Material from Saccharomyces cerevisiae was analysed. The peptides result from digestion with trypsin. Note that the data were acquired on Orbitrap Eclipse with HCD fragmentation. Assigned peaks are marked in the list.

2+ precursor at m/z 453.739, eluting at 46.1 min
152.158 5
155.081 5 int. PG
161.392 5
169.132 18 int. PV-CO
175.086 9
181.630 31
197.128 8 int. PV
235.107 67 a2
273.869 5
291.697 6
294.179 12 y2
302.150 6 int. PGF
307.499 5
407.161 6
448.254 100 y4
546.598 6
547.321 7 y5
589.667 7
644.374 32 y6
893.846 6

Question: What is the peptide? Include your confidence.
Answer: DFPVPGFK
Confidence: high

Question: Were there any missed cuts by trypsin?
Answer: Missed cleavages: none.

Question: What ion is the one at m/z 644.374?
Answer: The peak at m/z 644.374 belongs to y6, i.e. the last 6 residues (PVPGFK), charge 1+.